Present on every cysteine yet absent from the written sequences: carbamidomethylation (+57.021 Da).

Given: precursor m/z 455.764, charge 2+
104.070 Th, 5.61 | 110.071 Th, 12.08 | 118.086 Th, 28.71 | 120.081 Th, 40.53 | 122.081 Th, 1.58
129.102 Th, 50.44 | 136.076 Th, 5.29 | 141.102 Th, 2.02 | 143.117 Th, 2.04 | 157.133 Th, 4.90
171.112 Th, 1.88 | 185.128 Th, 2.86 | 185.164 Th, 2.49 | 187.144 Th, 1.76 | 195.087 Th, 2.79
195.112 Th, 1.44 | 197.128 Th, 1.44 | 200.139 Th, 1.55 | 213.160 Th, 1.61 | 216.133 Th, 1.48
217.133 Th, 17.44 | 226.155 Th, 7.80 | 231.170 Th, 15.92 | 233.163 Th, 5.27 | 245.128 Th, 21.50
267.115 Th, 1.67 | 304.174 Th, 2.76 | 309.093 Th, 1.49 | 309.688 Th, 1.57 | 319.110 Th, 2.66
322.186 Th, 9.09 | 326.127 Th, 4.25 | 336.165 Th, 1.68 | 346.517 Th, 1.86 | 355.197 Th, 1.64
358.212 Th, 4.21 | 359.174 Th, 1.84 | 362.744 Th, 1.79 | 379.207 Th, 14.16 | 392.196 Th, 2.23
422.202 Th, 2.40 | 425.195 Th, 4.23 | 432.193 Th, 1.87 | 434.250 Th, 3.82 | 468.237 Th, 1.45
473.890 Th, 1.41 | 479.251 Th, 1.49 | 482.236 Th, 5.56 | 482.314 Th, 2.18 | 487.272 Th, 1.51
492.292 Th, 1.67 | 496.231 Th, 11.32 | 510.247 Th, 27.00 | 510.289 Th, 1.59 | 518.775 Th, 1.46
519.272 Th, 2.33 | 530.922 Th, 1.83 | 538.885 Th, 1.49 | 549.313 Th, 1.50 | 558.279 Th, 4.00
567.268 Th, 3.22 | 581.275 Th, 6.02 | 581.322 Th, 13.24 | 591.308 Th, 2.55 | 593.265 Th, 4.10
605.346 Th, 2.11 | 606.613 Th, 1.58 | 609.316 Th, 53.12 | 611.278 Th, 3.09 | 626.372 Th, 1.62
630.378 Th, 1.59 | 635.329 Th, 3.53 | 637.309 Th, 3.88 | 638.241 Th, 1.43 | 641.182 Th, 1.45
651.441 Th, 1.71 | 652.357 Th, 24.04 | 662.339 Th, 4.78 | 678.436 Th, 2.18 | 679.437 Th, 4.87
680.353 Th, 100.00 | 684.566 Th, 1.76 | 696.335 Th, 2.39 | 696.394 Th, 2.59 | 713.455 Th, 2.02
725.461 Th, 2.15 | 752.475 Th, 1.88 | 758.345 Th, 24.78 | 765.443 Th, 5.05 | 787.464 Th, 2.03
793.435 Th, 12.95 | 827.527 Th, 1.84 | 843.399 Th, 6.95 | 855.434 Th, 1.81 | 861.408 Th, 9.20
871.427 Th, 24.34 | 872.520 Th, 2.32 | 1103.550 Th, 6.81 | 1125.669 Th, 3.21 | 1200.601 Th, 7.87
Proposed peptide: ALHGMVALV (99%)
Mods: none | Chemical formula: C41H71N11O10S | Theoretical neutral mass: 909.5106 Da | Explained intensity: 47% | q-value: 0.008 | Precursor neutral mass: 909.513 Da | Order not shown by the fragments: A1-L2
Peak annotations:
  680.353 b7
  609.316 b6
  118.086 y1
  510.247 b5
  652.357 a7
  231.170 y2
  379.207 b4
  581.322 a6
  793.435 b8
  110.071 Imm-H
  322.186 b3
  765.443 a8
  157.133 a2
  662.339 b7-H2O
  326.127 internal HGM
  425.195 internal HGMV
  185.128 b2
  304.174 b3-H2O
  591.308 b6-H2O
  359.174 internal GMVA
  213.160 y2-H2O

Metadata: Sample details: organism: Homo sapiens infected with Mycobacterium bovis BCG; strain: THP-1; material: macrophage-like cells (PMA-differentiated); treatment: infection with BCG-GFP; extract: HLA class I-bound peptides (W6/32 immunoprecipitation); fraction: pooled even HPLC fractions. A protease was not used on the sample before the peptides were measured. MS/MS acquired on Orbitrap Fusion Lumos.